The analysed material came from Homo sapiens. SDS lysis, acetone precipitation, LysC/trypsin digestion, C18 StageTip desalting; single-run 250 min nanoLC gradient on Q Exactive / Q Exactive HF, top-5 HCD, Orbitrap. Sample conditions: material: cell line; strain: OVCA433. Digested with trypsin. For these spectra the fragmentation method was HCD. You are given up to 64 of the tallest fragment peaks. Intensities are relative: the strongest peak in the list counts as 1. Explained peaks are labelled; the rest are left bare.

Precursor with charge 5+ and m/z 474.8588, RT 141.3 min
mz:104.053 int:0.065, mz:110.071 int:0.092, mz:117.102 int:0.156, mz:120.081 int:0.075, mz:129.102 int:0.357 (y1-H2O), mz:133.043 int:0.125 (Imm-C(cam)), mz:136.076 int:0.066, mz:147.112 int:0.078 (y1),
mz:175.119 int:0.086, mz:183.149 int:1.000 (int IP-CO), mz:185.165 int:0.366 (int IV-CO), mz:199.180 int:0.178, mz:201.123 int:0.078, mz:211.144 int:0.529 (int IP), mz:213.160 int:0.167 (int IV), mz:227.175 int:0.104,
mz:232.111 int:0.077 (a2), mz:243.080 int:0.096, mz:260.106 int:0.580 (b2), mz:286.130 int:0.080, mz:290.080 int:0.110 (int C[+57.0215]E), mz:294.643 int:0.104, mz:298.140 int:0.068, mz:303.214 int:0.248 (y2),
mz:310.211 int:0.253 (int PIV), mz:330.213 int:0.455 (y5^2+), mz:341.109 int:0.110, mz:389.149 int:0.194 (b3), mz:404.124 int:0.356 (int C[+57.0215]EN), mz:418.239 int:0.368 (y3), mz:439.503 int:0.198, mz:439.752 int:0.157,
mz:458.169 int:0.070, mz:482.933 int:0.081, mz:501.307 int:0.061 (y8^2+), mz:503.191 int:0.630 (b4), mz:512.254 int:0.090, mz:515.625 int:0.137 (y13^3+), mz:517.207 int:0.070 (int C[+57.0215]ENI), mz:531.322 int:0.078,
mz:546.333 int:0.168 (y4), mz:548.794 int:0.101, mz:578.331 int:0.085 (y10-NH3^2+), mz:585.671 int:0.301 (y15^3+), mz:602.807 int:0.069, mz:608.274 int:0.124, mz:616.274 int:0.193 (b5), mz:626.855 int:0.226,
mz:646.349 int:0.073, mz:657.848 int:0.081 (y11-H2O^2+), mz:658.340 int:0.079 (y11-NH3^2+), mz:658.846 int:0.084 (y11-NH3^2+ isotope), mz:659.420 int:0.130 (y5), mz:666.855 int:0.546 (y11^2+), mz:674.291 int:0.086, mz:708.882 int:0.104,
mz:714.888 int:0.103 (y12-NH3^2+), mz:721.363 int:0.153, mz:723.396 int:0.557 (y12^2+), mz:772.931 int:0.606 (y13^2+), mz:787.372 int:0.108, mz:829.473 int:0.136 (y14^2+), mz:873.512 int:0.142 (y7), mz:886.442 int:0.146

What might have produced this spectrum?
1. VC[+57.0215]ENIPIVLC[+57.0215]GNKVDIKDRK: 99%